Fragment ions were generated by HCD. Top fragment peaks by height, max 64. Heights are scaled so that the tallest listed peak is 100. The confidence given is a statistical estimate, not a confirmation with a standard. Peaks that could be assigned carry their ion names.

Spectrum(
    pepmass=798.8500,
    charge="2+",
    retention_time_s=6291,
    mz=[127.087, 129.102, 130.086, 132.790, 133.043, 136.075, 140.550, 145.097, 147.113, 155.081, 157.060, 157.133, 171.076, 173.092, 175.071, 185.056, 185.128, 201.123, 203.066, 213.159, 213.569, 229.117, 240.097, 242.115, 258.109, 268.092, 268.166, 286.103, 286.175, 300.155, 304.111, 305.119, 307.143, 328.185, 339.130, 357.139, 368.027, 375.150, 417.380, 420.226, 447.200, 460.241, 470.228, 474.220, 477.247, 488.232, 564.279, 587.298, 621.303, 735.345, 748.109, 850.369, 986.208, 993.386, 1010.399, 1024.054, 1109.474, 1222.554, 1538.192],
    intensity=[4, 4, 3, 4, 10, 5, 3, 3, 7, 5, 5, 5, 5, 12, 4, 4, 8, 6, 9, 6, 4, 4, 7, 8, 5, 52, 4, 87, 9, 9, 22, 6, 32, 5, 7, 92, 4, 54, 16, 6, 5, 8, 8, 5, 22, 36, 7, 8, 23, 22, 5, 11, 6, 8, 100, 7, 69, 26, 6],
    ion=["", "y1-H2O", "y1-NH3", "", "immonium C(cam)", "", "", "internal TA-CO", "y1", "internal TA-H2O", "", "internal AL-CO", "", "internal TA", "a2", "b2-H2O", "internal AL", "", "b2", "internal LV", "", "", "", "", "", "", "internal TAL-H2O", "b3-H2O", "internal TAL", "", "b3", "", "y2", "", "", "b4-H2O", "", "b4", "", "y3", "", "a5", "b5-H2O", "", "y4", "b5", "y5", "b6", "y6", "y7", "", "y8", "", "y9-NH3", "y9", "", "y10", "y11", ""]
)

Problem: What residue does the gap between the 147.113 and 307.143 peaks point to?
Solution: Measured gap 160.030 versus residue mass 160.031: a match to cysteine (C) with carbamidomethylation.

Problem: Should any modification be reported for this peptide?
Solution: Yes, the following: carbamidomethylation on C7 and carbamidomethylation on C14.

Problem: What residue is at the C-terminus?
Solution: Lysine [K].

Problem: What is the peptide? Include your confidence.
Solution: DSTALVC(cam)DNGSGLC(cam)K
How sure: 0.99

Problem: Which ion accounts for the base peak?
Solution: Peak m/z 1010.399 -> y9: the last 9 residues (CDNGSGLCK), charge 1+.

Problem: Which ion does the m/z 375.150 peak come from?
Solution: Identity of m/z 375.150: b4 - the first 4 residues (DSTA), charge 1+.